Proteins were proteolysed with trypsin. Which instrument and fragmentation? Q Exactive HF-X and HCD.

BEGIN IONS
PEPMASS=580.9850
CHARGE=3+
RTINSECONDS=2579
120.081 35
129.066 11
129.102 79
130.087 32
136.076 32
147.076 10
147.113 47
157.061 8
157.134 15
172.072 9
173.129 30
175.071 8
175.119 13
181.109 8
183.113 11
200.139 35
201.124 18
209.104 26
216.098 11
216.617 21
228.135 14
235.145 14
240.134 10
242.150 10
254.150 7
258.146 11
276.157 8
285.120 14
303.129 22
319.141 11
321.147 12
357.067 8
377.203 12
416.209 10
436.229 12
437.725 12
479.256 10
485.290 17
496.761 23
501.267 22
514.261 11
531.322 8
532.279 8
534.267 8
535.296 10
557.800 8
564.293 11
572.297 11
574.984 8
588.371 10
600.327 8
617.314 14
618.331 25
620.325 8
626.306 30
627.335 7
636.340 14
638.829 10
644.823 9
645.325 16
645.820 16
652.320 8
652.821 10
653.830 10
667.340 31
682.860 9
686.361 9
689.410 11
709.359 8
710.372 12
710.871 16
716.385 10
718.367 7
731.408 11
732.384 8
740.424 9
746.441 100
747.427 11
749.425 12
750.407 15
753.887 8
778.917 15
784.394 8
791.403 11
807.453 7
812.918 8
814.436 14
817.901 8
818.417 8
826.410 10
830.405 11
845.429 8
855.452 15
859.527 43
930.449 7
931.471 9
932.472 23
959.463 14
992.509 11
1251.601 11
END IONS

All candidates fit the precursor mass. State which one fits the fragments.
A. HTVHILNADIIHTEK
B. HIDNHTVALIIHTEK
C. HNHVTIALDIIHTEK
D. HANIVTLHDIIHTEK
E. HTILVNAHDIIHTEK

Answer: D

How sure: 0.99
Marked peaks: 147.11 y1 +K | 276.16 y2 +E | 377.20 y3 +T | 514.26 y4 +H | 627.34 y5 +I | 740.42 y6 +I | 855.45 y7 +D | 992.51 y8 +H | 496.76 y8++ | 209.10 b2 +HA | 436.23 b4 +NI | 535.30 b5 +V | 636.34 b6 +T | 749.43 b7 +L | 501.27 b9++ +HD | 557.80 b10++ +I | 129.10 y1-H2O | 130.09 y1-NH3 | 258.15 y2-H2O | 618.33 b6-H2O | 731.41 b7-H2O | 181.11 a2 | 574.98 precursor-H2O+++ | 479.26 int. LHDI
Further peaks fit a co-eluting peptide: SSQIGTSQLLK [z=2] - 175.07 b2 | 303.13 b3 | 416.21 b4 | 588.37 y5 | 746.44 y7 | 859.53 y8